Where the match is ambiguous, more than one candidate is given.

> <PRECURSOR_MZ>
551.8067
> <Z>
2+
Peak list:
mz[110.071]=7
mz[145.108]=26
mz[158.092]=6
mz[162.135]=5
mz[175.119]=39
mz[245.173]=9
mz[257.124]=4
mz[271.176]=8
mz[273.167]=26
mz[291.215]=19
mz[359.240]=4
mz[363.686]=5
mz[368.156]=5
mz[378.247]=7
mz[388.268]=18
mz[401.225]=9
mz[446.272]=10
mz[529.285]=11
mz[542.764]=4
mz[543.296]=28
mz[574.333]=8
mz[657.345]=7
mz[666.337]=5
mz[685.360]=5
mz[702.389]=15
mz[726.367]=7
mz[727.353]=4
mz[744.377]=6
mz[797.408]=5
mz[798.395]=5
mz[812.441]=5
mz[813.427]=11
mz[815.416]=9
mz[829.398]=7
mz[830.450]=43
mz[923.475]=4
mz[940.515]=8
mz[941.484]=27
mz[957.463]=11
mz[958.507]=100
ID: (itraq4)-QQQQSALR, 99%
Modified residues: an iTRAQ 4-plex tag on the N-terminus
Formula: C42[13C]3H79N16[15N]O15
Calculated mass: 1101.6013 Da
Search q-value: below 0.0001
Taxon: Mus musculus
Neutral mass: 1101.599 Da
Fragment matches:
  145.11 cleaved tag
  158.09 y1-17
  175.12 y1
  245.17 a1
  257.12 int QQ
  271.18 y2-17
  273.17 b1
  359.24 y3
  401.23 b2
  446.27 y4
  529.29 b3
  543.30 p-17^2
  574.33 y5
  657.35 b4
  685.36 y6-17
  702.39 y6
  726.37 b5-18
  727.35 b5-17
  744.38 b5
  797.41 b6-18
  798.40 b6-17
  812.44 y7-18
  813.43 y7-17
  815.42 b6
  830.45 y7

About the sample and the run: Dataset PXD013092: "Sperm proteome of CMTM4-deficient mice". Organism: Mus musculus. Cmtm4 knockout mice made by CRISPR-Cas9 show male infertility. Sperm proteins from pooled knockout and wild-type mice were compared by iTRAQ-labelled quantitative proteomics. The sample: material: sperm; itraq mix: Cmtm4 knockout and wild type. Digestion protease: trypsin. Spectra were acquired on Q Exactive.